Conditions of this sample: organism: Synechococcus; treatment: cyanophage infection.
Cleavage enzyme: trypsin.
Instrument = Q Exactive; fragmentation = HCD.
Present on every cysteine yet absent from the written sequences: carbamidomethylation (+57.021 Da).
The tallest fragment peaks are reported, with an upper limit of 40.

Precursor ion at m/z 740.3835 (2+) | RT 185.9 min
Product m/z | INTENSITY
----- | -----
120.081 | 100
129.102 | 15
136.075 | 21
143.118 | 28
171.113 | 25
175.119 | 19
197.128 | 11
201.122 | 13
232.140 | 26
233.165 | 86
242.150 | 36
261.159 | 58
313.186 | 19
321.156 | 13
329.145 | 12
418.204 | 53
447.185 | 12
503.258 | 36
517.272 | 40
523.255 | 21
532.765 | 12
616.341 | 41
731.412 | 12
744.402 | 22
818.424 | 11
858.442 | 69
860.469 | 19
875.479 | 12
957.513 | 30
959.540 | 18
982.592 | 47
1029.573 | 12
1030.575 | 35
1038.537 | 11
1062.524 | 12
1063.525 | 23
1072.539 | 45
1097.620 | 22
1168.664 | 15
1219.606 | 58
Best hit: FLFDVNQVVGEGR
Probability: 0.99
Modifications: none
Calculated mass: 1478.7518 Da
Mass error: +0.5 ppm
Intensity explained: 58%
Precursor neutral mass: 1478.752 Da
Peak assignments:
120.08 → immonium F
175.12 → y1
232.14 → y2
233.17 → a2
261.16 → b2
329.15 → int(DVN)
418.20 → y4
517.27 → y5
523.26 → b4
616.34 → y6
744.40 → y7
858.44 → y8
957.51 → y9
1072.54 → y10
1219.61 → y11